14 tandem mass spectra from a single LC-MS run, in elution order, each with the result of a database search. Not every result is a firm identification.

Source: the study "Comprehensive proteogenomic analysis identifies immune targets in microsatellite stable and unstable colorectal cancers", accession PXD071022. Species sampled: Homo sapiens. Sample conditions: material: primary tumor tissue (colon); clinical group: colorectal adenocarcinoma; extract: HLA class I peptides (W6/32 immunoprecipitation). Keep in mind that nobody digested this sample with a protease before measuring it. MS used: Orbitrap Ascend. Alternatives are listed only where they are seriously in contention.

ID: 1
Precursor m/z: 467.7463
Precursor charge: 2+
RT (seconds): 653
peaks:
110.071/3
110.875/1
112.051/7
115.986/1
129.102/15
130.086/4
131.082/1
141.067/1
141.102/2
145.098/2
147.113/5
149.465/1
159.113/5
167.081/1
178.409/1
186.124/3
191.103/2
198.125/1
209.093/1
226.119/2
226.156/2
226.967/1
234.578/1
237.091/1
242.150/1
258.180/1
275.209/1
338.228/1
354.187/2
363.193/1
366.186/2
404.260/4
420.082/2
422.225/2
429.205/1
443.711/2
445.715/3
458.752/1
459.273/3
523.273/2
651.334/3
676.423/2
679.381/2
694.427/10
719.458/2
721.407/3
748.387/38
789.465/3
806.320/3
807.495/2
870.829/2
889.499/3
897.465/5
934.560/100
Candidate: SVPQTSTSK
Probability: 95%
Mass error: +1.4 ppm
Taxon: Homo sapiens
Observed mass: 933.478 Da
Assignments:
y1+ +K 147.113
y4+ +STS 422.225
y5+ +T 523.273
y6+ +Q 651.334
y7+ +P 748.387
y1-H2O+ 129.102
y1-NH3+ 130.086
y7-NH3++ 366.186
a2+ 159.113

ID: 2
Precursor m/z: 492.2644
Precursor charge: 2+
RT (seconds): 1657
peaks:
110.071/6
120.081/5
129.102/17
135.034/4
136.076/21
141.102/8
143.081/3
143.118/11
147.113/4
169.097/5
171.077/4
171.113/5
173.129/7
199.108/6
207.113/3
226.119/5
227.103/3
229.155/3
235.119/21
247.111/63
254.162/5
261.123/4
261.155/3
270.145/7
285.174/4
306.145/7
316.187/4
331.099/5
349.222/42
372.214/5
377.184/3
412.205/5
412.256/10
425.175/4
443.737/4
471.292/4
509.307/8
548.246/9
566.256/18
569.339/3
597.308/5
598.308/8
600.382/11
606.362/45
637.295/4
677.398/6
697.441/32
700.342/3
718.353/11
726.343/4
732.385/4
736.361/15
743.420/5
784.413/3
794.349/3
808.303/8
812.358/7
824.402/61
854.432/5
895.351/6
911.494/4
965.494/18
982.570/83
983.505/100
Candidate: unknown
Observed mass: 982.514 Da

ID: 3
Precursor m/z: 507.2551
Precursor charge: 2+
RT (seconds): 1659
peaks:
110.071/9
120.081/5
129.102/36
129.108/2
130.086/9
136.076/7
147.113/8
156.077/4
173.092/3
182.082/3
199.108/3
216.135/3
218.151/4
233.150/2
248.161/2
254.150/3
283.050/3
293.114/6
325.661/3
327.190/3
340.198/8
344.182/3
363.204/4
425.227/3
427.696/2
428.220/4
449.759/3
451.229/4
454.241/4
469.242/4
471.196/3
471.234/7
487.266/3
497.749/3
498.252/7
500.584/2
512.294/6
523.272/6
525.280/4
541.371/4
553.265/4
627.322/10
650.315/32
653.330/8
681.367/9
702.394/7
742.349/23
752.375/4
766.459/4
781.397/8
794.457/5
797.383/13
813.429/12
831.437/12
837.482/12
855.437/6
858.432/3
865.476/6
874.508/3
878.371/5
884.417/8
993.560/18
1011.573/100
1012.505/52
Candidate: GTIDDSIRH
Probability: 90%
Mass error: +1.8 ppm
Taxon: Homo sapiens
Observed mass: 1012.496 Da
Assignments:
y1+ +H 156.077
y4+ +SIR 512.294
y5+ +D 627.322
y6+ +D 742.349
y7+ +I 855.437
y7++ 428.220
b8+ 858.432
b3-H2O+ 254.150
parent-H2O++ 498.252
immonium H 110.071
Looks chimeric with: KSFPGGKEY (2+, m/z 506.76): y1+ 182.082, b2+ 216.135, b3+ 363.204, y5+ 553.265, y6+ 650.315, b7+ 702.394, y7+ 797.383, b8+ 831.437, y8+ 884.417

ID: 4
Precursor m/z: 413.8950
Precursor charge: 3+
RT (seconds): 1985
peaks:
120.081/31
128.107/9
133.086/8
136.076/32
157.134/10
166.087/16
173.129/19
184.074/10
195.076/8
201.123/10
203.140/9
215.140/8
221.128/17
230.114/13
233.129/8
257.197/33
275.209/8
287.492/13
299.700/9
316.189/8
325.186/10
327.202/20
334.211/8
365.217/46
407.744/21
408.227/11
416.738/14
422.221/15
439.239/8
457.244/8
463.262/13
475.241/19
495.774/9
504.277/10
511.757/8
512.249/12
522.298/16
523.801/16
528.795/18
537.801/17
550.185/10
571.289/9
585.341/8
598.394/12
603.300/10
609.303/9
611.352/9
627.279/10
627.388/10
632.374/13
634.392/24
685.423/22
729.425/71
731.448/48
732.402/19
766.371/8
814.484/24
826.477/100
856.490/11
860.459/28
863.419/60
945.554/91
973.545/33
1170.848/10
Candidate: unknown
Observed mass: 1238.663 Da

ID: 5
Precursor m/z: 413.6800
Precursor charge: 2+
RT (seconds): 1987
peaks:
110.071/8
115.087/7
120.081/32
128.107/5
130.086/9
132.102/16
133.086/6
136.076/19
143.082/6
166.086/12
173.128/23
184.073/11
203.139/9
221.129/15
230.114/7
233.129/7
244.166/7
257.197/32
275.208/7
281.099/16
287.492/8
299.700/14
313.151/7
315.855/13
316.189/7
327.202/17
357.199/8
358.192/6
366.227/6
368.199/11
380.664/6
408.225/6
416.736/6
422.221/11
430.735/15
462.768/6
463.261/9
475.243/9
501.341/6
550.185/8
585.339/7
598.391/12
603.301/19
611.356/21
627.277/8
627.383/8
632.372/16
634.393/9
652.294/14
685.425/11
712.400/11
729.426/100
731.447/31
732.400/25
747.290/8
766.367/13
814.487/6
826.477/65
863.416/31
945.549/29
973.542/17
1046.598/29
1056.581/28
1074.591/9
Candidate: none found
Observed mass: 825.345 Da

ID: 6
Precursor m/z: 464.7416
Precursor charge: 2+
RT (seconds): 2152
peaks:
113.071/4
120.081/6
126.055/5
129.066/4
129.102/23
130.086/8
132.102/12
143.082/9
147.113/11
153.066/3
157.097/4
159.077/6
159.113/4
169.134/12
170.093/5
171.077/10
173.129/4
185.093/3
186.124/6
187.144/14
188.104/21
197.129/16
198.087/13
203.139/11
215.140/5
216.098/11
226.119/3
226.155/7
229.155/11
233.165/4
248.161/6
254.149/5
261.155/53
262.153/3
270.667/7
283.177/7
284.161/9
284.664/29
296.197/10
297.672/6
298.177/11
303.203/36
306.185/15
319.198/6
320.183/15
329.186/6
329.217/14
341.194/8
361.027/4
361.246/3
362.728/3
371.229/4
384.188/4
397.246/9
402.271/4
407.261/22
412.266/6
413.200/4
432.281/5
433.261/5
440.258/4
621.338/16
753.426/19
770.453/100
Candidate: unassigned
Observed mass: 927.469 Da

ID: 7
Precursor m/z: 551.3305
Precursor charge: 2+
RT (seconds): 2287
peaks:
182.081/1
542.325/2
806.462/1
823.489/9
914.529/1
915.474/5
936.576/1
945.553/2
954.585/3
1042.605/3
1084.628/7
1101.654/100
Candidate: unidentified
Observed mass: 1100.646 Da

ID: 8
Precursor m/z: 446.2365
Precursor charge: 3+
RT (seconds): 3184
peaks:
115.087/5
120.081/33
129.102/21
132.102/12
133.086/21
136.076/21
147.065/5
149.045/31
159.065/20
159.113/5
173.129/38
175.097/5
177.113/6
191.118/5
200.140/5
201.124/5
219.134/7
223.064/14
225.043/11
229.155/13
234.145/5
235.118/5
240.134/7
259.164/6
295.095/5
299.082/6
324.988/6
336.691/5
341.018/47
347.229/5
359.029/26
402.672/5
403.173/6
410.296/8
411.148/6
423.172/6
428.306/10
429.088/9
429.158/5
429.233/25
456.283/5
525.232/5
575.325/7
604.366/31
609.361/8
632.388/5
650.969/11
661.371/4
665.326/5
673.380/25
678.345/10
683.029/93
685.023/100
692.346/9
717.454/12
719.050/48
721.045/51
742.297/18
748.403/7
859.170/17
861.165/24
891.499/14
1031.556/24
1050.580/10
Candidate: unidentified
Observed mass: 1335.688 Da

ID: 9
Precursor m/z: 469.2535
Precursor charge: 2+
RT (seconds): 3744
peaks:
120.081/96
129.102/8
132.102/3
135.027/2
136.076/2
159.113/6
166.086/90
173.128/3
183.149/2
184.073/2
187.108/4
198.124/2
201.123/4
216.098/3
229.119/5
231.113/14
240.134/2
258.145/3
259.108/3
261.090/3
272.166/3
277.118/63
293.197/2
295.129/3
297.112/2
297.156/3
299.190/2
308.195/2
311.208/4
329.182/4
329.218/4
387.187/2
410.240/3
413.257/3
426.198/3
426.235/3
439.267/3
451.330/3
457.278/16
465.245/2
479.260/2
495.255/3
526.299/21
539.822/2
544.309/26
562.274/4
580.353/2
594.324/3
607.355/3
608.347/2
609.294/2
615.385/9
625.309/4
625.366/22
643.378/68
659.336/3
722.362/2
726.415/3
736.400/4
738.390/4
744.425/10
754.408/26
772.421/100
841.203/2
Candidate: KSIGASVEF
Probability: 95%
Mass error: +0.9 ppm
Taxon: Homo sapiens
Observed mass: 936.492 Da
Assignments:
y1+ +F 166.086
y2+ +E 295.129
y6+ 609.294
b3+ +KSI 329.218
b5+ +GA 457.278
b6+ +S 544.309
b7+ +V 643.378
b8+ +E 772.421
y2-H2O+ 277.118
b2-H2O+ 198.124
b3-H2O+ 311.208
b5-H2O+ 439.267
b6-H2O+ 526.299
b7-H2O+ 625.366
b8-H2O+ 754.408
a7+ 615.385
a8+ 744.425
SV-CO internal 159.113
SI-CO internal 173.128
SV internal 187.108
SI internal 201.123
GAS internal 216.098
VE internal 229.119
SIG-H2O internal 240.134
SIG internal 258.145
SIGA internal 329.182
ASVE internal 387.187
immonium F 120.081

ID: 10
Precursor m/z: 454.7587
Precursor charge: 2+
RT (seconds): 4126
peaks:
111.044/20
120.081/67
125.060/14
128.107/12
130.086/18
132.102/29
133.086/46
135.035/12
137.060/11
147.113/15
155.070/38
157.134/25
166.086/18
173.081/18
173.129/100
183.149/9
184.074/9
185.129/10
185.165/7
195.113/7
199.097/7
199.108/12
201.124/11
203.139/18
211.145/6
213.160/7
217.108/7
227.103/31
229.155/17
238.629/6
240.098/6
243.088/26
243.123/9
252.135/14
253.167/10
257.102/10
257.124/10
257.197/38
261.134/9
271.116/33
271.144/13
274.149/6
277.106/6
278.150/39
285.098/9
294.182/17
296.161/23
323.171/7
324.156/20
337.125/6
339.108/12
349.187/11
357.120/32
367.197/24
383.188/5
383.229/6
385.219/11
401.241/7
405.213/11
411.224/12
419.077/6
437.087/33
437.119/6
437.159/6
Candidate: no reliable match
Observed mass: 907.503 Da

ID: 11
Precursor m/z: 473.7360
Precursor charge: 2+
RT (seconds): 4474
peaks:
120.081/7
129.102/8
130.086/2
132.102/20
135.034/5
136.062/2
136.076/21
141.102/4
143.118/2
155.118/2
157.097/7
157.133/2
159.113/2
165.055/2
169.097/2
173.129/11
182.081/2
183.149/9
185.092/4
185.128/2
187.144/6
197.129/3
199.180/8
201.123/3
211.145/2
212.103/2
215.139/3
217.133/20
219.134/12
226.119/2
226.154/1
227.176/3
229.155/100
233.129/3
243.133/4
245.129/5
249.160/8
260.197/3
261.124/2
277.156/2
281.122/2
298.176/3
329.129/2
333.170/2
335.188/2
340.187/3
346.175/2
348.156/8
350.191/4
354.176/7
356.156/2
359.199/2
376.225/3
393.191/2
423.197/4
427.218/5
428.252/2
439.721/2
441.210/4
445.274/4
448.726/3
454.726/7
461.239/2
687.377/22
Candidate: no confident match
Observed mass: 945.457 Da

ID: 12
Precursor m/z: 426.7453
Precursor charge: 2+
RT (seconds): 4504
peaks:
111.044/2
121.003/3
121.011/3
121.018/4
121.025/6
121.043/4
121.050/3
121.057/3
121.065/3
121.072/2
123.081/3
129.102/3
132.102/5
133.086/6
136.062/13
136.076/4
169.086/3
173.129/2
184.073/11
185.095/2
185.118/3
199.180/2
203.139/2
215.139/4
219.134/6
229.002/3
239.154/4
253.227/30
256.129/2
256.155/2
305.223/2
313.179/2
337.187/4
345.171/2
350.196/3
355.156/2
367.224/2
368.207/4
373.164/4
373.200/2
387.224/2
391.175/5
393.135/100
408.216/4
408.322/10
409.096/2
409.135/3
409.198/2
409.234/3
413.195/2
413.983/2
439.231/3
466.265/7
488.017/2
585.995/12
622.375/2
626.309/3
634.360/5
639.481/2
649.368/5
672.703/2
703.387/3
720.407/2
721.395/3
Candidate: SPLPAPASL
Probability: 35%
Observed mass: 851.476 Da
Assignments:
y1+ +L 132.102
y2+ +S 219.134
y4+ +PA 387.224
b2+ +SP 185.095
b5+ +LPA 466.265
b7+ +PA 634.360
b8+ +S 721.395
b8-H2O+ 703.387

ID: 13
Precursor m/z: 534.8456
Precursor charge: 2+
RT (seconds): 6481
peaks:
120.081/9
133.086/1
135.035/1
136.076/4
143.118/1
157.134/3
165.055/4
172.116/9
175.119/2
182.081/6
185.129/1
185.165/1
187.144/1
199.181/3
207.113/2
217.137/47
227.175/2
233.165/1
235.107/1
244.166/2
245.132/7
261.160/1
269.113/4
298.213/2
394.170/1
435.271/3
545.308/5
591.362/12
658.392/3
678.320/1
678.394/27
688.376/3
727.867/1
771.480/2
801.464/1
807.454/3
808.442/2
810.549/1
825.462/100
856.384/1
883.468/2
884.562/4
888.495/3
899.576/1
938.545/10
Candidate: LAIILHLLY
Probability: 90%
Mass error: +2.2 ppm
Taxon: Homo sapiens
Observed mass: 1067.677 Da
Assignments:
y1+ +Y 182.081
y4+ +HLL 545.308
y5+ +L 658.392
y6+ +I 771.480
y7+ +I 884.562
b2+ +LA 185.129
b3+ +I 298.213
a2+ 157.134
immonium Y 136.076

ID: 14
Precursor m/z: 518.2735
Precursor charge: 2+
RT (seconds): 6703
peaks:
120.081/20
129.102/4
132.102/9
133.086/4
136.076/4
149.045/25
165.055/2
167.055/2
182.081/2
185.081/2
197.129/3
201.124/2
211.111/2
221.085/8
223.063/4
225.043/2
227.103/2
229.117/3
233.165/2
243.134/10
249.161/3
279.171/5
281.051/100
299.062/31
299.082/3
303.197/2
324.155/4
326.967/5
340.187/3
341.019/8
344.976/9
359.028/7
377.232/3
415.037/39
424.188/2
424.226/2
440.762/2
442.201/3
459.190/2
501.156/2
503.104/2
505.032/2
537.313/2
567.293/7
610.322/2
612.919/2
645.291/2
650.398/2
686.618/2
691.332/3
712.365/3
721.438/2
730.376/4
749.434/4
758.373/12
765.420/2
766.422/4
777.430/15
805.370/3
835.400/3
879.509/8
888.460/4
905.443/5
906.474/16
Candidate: none found
Observed mass: 1034.532 Da